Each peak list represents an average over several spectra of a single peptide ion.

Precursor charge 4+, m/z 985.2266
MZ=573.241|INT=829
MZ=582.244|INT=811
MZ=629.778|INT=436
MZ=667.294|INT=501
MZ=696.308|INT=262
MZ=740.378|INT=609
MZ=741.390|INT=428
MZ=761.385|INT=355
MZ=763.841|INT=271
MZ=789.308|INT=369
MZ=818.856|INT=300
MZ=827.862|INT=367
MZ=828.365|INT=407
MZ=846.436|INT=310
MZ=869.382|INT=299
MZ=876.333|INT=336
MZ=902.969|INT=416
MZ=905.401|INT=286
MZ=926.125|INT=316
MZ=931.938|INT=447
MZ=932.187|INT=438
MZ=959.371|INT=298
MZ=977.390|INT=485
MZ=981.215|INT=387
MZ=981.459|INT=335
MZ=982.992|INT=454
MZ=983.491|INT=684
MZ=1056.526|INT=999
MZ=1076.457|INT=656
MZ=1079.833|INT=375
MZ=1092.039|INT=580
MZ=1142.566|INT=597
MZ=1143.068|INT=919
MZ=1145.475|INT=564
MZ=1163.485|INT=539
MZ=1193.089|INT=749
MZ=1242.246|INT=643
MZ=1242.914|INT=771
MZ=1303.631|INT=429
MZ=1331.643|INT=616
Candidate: AKDENC(+57.02)ASTVSIGGYTTAFC(+57.02)IAVLQHQFQPLPEER
Estimated confidence: fairly high
Other contenders: none in contention
PTMs: carbamidomethylation on C6 and carbamidomethylation on C20
Formula: C171H265N47O56S2
Backbone bonds with an ion: 16 of 34
Order not fixed by the main ion series: A1-A7, G14-Y15, A22-V23, L24-Q29, P30-R35
Labelled peaks:
mz,ion
573.241,b11-18(2+)
582.244,b11(2+)
629.778,b12-18(2+)
667.294,b13(2+)
740.378,y6
741.390,y6 iso1
761.385,y12(2+)
789.308,b7
818.856,b16-18(2+)
827.862,b16(2+)
828.365,b16(2+) iso1
846.436,y14(2+)
869.382,b17-18(2+)
876.333,b8
902.969,y15(2+)
905.401,b18-17(2+)
959.371,b9-18
977.390,b9
982.992,y16(2+)
983.491,y16(2+) iso1
1056.526,y17(2+)
1076.457,b10
1092.039,y18(2+)
1142.566,y19(2+)
1143.068,y19(2+) iso1
1145.475,b11-18
1163.485,b11
1193.089,y20(2+)
1331.643,y23(2+)

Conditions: Derived from Zea mays. Acquired with CID fragmentation.